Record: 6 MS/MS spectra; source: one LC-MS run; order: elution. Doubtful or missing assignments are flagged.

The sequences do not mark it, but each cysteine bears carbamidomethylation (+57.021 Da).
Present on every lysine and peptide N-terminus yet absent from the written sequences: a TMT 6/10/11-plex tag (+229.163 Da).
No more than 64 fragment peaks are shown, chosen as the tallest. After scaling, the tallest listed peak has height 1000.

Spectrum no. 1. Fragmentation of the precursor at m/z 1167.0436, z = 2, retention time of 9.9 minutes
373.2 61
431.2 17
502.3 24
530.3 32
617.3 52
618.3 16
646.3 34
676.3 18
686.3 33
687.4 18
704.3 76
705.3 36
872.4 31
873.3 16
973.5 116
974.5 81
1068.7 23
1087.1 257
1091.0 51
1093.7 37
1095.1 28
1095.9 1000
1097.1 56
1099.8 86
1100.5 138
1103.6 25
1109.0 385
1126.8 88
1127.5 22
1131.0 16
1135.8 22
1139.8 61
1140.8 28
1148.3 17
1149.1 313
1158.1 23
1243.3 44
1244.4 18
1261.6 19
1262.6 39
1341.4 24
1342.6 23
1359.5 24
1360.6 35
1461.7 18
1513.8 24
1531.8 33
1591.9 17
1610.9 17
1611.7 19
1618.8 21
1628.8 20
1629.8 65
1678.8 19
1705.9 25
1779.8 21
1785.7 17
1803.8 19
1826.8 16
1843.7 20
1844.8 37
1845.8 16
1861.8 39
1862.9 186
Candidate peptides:
1. SNVSSPATPTASSSSSTT(+79.97)PTR selected as M+1, 20%
2. SNVSSPATPTAS(+79.97)SSSSTTPTR selected as M+1, 20%
3. SNVSSPATPTASSSS(+79.97)STTPTR selected as M+1, 10%
4. SNVSSPATPTASSSSS(+79.97)TTPTR selected as M+1, 10%
Same sequence; the site is what is uncertain.
Fragment ions for the first candidate:
373.2 61 "y3+"
431.2 17 "b2+"
502.3 24 "a3+"
530.3 32 "b3+"
617.3 52 "b4+"
618.3 16 "b4+ M+1"
646.3 34 "?"
676.3 18 "?"
686.3 33 "b5-H2O+"
687.4 18 "?"
704.3 76 "b5+"
705.3 36 "b5+ M+1"
872.4 31 "b7+"
873.3 16 "b7+ M+1"
973.5 116 "b8+"
974.5 81 "b8+ M+1"
1068.7 23 "?"
1087.1 257 "?"
1091.0 51 "?"
1093.7 37 "?"
1095.1 28 "?"
1095.9 1000 "?"
1097.1 56 "?"
1099.8 86 "?"
1100.5 138 "?"
1103.6 25 "?"
1109.0 385 "?"
1126.8 88 "?"
1127.5 22 "?"
1131.0 16 "?"
1135.8 22 "?"
1139.8 61 "?"
1140.8 28 "?"
1148.3 17 "?"
1149.1 313 "?"
1158.1 23 "?"
1243.3 44 "?"
1244.4 18 "?"
1261.6 19 "y13-H3PO4+"
1262.6 39 "y12+"
1341.4 24 "?"
1342.6 23 "?"
1359.5 24 "y13+"
1360.6 35 "?"
1461.7 18 "?"
1513.8 24 "y15-H2O+"
1531.8 33 "?"
1591.9 17 "?"
1610.9 17 "?"
1611.7 19 "?"
1618.8 21 "?"
1628.8 20 "?"
1629.8 65 "?"
1678.8 19 "?"
1705.9 25 "?"
1779.8 21 "?"
1785.7 17 "?"
1803.8 19 "y19-H3PO4+"
1826.8 16 "?"
1843.7 20 "?"
1844.8 37 "?"
1845.8 16 "?"
1861.8 39 "b18-H3PO4+"
1862.9 186 "?"

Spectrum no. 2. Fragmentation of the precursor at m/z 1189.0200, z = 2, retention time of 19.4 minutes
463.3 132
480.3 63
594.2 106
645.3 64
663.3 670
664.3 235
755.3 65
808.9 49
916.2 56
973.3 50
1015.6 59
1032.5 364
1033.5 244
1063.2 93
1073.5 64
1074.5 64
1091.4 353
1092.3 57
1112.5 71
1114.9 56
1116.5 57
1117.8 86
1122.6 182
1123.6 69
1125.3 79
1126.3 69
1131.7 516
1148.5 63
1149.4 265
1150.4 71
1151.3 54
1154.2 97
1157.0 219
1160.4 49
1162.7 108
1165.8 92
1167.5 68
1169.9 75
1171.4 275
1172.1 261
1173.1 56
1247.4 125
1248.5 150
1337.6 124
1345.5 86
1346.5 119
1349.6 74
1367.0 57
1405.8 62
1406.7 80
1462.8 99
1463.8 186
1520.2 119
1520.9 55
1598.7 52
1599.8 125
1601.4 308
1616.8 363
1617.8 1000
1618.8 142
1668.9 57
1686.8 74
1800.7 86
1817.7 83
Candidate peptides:
1. SYNS(+79.97)PGGGGGSDYNYESK, 85%
Error: -2.5 ppm
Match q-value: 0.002
Fragment ions:
463.3 132 "y2+"
480.3 63 "b2+"
594.2 106 "b3+"
645.3 64 "?"
663.3 670 "b4-H3PO4+"
664.3 235 "b4-H3PO4+ M+1"
755.3 65 "y4+"
808.9 49 "y14++"
916.2 56 "?"
973.3 50 "?"
1015.6 59 "y6-NH3+"
1032.5 364 "y6+"
1033.5 244 "y6+ M+1"
1063.2 93 "?"
1073.5 64 "?"
1074.5 64 "?"
1091.4 353 "?"
1092.3 57 "?"
1112.5 71 "?"
1114.9 56 "?"
1116.5 57 "?"
1117.8 86 "?"
1122.6 182 "?"
1123.6 69 "?"
1125.3 79 "b10-H2O+"
1126.3 69 "b10-H2O+ M+1"
1131.7 516 "?"
1148.5 63 "?"
1149.4 265 "?"
1150.4 71 "?"
1151.3 54 "?"
1154.2 97 "?"
1157.0 219 "?"
1160.4 49 "?"
1162.7 108 "?"
1165.8 92 "?"
1167.5 68 "?"
1169.9 75 "?"
1171.4 275 "?"
1172.1 261 "?"
1173.1 56 "?"
1247.4 125 "b12-H3PO4+"
1248.5 150 "?"
1337.6 124 "?"
1345.5 86 "b12+"
1346.5 119 "?"
1349.6 74 "?"
1367.0 57 "?"
1405.8 62 "y11+"
1406.7 80 "?"
1462.8 99 "y12+"
1463.8 186 "?"
1520.2 119 "?"
1520.9 55 "?"
1598.7 52 "y14-H2O+"
1599.8 125 "y14-NH3+"
1601.4 308 "?"
1616.8 363 "y14+"
1617.8 1000 "?"
1618.8 142 "?"
1668.9 57 "?"
1686.8 74 "?"
1800.7 86 "?"
1817.7 83 "?"

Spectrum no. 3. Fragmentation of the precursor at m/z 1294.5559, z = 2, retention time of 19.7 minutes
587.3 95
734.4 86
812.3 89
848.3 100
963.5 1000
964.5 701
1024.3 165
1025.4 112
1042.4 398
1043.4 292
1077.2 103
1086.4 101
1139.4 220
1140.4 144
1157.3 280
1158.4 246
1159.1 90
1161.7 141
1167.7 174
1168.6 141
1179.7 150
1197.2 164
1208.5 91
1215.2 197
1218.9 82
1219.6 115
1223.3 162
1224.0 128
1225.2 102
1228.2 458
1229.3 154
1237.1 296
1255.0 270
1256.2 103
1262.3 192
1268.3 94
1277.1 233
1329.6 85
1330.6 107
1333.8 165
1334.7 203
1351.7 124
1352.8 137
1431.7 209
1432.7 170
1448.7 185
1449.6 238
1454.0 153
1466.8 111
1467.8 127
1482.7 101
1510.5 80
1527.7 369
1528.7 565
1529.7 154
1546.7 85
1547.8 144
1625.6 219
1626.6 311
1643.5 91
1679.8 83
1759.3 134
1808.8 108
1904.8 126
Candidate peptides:
1. KFNDS(+79.97)EGDDTEETEDYR, 98%
Error: -1.3 ppm
Fragment ions:
587.3 95 "b1+"
734.4 86 "b2+"
812.3 89 "y6+"
848.3 100 "b3+"
963.5 1000 "b4+"
964.5 701 "b4+ M+1"
1024.3 165 "y8-H2O+"
1025.4 112 "y8-H2O+ M+1"
1042.4 398 "y8+"
1043.4 292 "y8+ M+1"
1077.2 103 "b15-H3PO4++"
1086.4 101 "?"
1139.4 220 "y9-H2O+"
1140.4 144 "y9-H2O+ M+1"
1157.3 280 "y9+"
1158.4 246 "y9+ M+1"
1159.1 90 "?"
1161.7 141 "b6-H3PO4+"
1167.7 174 "?"
1168.6 141 "?"
1179.7 150 "?"
1197.2 164 "?"
1208.5 91 "?"
1215.2 197 "?"
1218.9 82 "?"
1219.6 115 "?"
1223.3 162 "?"
1224.0 128 "?"
1225.2 102 "?"
1228.2 458 "?"
1229.3 154 "?"
1237.1 296 "?"
1255.0 270 "?"
1256.2 103 "?"
1262.3 192 "?"
1268.3 94 "?"
1277.1 233 "?"
1329.6 85 "y11+"
1330.6 107 "?"
1333.8 165 "b8-H3PO4+"
1334.7 203 "?"
1351.7 124 "?"
1352.8 137 "?"
1431.7 209 "b8+"
1432.7 170 "b8+ M+1"
1448.7 185 "b9-H3PO4+"
1449.6 238 "?"
1454.0 153 "?"
1466.8 111 "?"
1467.8 127 "?"
1482.7 101 "?"
1510.5 80 "?"
1527.7 369 "y13-H3PO4+"
1528.7 565 "b9-H2O+"
1529.7 154 "b9-H2O+ M+1"
1546.7 85 "b9+"
1547.8 144 "?"
1625.6 219 "y13+"
1626.6 311 "?"
1643.5 91 "?"
1679.8 83 "?"
1759.3 134 "?"
1808.8 108 "?"
1904.8 126 "?"

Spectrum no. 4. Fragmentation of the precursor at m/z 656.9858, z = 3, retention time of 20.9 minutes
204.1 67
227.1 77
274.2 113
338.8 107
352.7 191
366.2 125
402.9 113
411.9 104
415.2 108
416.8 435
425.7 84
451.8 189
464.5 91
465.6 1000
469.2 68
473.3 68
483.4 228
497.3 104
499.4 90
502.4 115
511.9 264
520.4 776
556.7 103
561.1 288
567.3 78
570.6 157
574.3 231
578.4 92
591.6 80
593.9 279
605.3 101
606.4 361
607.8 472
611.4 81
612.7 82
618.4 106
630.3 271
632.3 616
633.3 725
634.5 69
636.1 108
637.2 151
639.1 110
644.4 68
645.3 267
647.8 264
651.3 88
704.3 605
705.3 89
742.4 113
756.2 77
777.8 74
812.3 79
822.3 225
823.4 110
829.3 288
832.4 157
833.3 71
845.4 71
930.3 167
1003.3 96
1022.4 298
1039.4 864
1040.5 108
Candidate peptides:
1. S(+79.97)LGHPEPLSNGRPQGN, 90%
Error: -3.1 ppm
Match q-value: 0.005
Fragment ions:
204.1 67 "?"
227.1 77 "?"
274.2 113 "?"
338.8 107 "?"
352.7 191 "?"
366.2 125 "?"
402.9 113 "?"
411.9 104 "?"
415.2 108 "y4+ or y8++"
416.8 435 "b6-H3PO4++"
425.7 84 "?"
451.8 189 "?"
464.5 91 "?"
465.6 1000 "b6++ or b7-H3PO4++"
469.2 68 "b3-H3PO4+"
473.3 68 "?"
483.4 228 "?"
497.3 104 "?"
499.4 90 "?"
502.4 115 "?"
511.9 264 "?"
520.4 776 "y10++"
556.7 103 "?"
561.1 288 "?"
567.3 78 "b3+"
570.6 157 "b8++"
574.3 231 "?"
578.4 92 "?"
591.6 80 "?"
593.9 279 "?"
605.3 101 "b9-H2O++"
606.4 361 "b4-H3PO4+"
607.8 472 "?"
611.4 81 "?"
612.7 82 "?"
618.4 106 "?"
630.3 271 "?"
632.3 616 "?"
633.3 725 "y12++"
634.5 69 "?"
636.1 108 "?"
637.2 151 "?"
639.1 110 "?"
644.4 68 "?"
645.3 267 "?"
647.8 264 "?"
651.3 88 "?"
704.3 605 "b4+"
705.3 89 "b4+ M+1"
742.4 113 "y7+"
756.2 77 "?"
777.8 74 "?"
812.3 79 "y8-NH3+"
822.3 225 "?"
823.4 110 "?"
829.3 288 "y8+"
832.4 157 "b6-H3PO4+"
833.3 71 "b6-H3PO4+ M+1"
845.4 71 "?"
930.3 167 "b6+"
1003.3 96 "?"
1022.4 298 "?"
1039.4 864 "y10+"
1040.5 108 "y10+ M+1"

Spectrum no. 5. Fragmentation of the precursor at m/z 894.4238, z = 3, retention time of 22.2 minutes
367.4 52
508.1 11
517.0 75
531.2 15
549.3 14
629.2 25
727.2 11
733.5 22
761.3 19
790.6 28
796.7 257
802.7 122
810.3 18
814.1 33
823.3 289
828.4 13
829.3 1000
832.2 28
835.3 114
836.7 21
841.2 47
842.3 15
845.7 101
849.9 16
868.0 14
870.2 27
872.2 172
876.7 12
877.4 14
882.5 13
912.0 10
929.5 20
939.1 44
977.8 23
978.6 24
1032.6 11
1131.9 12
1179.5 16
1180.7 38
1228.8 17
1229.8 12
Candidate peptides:
1. S(+79.97)YS(+79.97)PDGKES(+79.97)PSDKK, 65%
2. SY(+79.97)S(+79.97)PDGKES(+79.97)PSDKK, 10%
Same sequence; the site is what is uncertain.
Fragment ions for the first candidate:
367.4 52 "y2++"
508.1 11 "?"
517.0 75 "y5++"
531.2 15 "?"
549.3 14 "?"
629.2 25 "b3-H3PO4+"
727.2 11 "?"
733.5 22 "y2+"
761.3 19 "?"
790.6 28 "?"
796.7 257 "?"
802.7 122 "?"
810.3 18 "?"
814.1 33 "?"
823.3 289 "y9-H3PO4++"
828.4 13 "?"
829.3 1000 "?"
832.2 28 "?"
835.3 114 "y8-NH3++"
836.7 21 "?"
841.2 47 "b5-H3PO4+"
842.3 15 "b5-H3PO4+ M+1"
845.7 101 "?"
849.9 16 "?"
868.0 14 "?"
870.2 27 "?"
872.2 172 "y9++"
876.7 12 "?"
877.4 14 "?"
882.5 13 "?"
912.0 10 "?"
929.5 20 "?"
939.1 44 "b5+"
977.8 23 "y11++"
978.6 24 "?"
1032.6 11 "?"
1131.9 12 "?"
1179.5 16 "?"
1180.7 38 "?"
1228.8 17 "?"
1229.8 12 "?"

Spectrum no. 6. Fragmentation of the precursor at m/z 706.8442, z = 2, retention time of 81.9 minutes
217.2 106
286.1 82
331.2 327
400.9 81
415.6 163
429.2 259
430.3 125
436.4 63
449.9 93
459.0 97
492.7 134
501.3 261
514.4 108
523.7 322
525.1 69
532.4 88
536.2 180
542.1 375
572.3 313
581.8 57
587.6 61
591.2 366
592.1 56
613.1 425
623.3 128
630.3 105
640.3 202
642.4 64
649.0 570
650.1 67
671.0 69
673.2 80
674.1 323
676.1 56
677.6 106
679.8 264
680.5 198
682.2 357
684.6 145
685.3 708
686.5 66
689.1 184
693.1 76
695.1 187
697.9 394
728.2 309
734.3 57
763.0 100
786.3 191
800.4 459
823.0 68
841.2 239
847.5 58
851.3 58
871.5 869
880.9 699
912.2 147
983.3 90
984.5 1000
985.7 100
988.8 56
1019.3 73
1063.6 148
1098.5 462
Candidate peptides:
1. SLAALDALNT(+79.97)D, 99%
Error: -4.3 ppm
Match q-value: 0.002
Fragment ions:
217.2 106 "?"
286.1 82 "?"
331.2 327 "?"
400.9 81 "?"
415.6 163 "?"
429.2 259 "y3+"
430.3 125 "?"
436.4 63 "?"
449.9 93 "?"
459.0 97 "?"
492.7 134 "?"
501.3 261 "b3+"
514.4 108 "?"
523.7 322 "?"
525.1 69 "y4-NH3+"
532.4 88 "?"
536.2 180 "?"
542.1 375 "y4+"
572.3 313 "b4+"
581.8 57 "?"
587.6 61 "?"
591.2 366 "?"
592.1 56 "?"
613.1 425 "y5+"
623.3 128 "?"
630.3 105 "y6-H3PO4+"
640.3 202 "?"
642.4 64 "?"
649.0 570 "?"
650.1 67 "?"
671.0 69 "?"
673.2 80 "?"
674.1 323 "?"
676.1 56 "?"
677.6 106 "?"
679.8 264 "?"
680.5 198 "?"
682.2 357 "?"
684.6 145 "?"
685.3 708 "b5+"
686.5 66 "b5+ M+1"
689.1 184 "?"
693.1 76 "?"
695.1 187 "?"
697.9 394 "parent-H2O++"
728.2 309 "y6+"
734.3 57 "?"
763.0 100 "?"
786.3 191 "?"
800.4 459 "b6+"
823.0 68 "?"
841.2 239 "y7+"
847.5 58 "?"
851.3 58 "?"
871.5 869 "b7+"
880.9 699 "?"
912.2 147 "y8+"
983.3 90 "y9+"
984.5 1000 "b8+"
985.7 100 "?"
988.8 56 "?"
1019.3 73 "?"
1063.6 148 "?"
1098.5 462 "b9+"

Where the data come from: The sample material stems from Homo sapiens. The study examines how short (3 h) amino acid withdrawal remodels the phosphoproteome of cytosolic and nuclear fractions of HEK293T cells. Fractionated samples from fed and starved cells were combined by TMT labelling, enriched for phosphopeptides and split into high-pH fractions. The sample: strain: HEK293T; material: cells; extract: phosphopeptide enrichment (Fe-NTA); fraction: 4. The protease used was trypsin. Spectra were recorded on Orbitrap Fusion Lumos using CID fragmentation. The fragment scans are low resolution (about ±0.5 m/z).